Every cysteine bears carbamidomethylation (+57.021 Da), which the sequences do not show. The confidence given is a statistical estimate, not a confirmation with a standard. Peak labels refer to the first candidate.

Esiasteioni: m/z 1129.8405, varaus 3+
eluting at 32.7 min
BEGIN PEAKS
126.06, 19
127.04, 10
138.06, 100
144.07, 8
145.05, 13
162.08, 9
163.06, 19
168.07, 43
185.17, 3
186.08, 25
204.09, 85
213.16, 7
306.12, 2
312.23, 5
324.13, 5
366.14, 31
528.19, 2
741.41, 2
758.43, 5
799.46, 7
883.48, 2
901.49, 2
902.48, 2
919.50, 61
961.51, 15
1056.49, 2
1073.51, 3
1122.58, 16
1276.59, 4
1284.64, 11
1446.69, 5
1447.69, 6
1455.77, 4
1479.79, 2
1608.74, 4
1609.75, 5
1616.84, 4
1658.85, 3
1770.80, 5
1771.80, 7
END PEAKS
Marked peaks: 1073.51 = y(10)+; 213.16 = b(2)+; 312.23 = b(3)+; 1056.49 = y(10)-NH3+; 185.17 = a(2)+; 138.06 = ox HexNAc fragment; 144.07 = ox HexNAc fragment; 168.07 = ox HexNAc-2H2O; 186.08 = ox HexNAc-H2O; 204.09 = ox HexNAc; 366.14 = ox HexHexNAc; 528.19 = ox Hex2HexNAc; 1455.77 = Y0+; 1658.85 = Y1+
Candidate peptides:
1. VLVAPPSEEANTTK plus an N-glycan near 1931 Da; its composition is open, taking the precursor as the M+1 isotope peak - very likely
Measured neutral mass: 3386.500 Da

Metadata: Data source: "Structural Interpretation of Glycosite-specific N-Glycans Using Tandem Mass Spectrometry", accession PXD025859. The sample: organism: Mus musculus; material: brain; treatment: sialidase. Digestion was done with trypsin. MS2 spectra: HCD, acquired on Orbitrap Fusion Lumos.